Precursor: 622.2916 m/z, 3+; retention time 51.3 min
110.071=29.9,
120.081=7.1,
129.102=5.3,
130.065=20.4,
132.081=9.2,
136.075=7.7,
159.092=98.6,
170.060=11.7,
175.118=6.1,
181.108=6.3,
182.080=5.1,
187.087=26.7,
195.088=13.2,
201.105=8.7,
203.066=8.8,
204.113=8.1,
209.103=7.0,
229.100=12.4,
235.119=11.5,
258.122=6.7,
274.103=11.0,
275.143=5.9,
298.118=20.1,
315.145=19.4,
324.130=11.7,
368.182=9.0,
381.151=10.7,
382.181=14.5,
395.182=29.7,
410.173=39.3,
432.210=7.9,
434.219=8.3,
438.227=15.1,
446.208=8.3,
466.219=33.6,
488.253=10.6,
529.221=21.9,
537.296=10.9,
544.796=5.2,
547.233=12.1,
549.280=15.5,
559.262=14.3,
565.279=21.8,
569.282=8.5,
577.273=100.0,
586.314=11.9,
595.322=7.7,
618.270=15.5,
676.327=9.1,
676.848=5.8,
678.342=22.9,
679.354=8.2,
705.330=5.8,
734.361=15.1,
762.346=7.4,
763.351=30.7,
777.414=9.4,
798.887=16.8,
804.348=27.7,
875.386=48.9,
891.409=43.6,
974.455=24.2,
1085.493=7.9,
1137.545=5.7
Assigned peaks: 577.273: b6; 159.092: Imm-W; 875.386: y7; 891.409: b8; 410.173: y3; 466.219: int AWAH; 763.351: b7; 110.071: Imm-H; 395.182: int WAH; 804.348: y6; 974.455: y8; 529.221: y4-H2O; 315.145: int WQ; 618.270: y5; 549.280: a6; 382.181: b7^2; 559.262: b6-H2O; 195.088: b2; 229.100: int PM; 547.233: y4; 324.130: b3; 235.119: int HP; 381.151: b4; 201.105: int PM-CO; 446.208: b8^2; 1085.493: y9-NH3; 136.075: Imm-Y; 209.103: int AH; 258.122: int AW; 181.108: int AH-CO; 182.080: y1
Hits:
#1 GHEGPVWQVAWAHPMY (prob. 99%)
PTMs: none; Elemental formula: C88H117N23O21S; Precursor mass error: +0.8 ppm; Explained intensity: 67%; Backbone bonds with an ion: 12 of 15; Protein: Protein SEC13 homolog (SEC13, P55735); Location: 55-70; Organism: Homo sapiens; Precursor neutral mass: 1863.853 Da

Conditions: Taxonomy: Homo sapiens. Ions fragmented via HCD.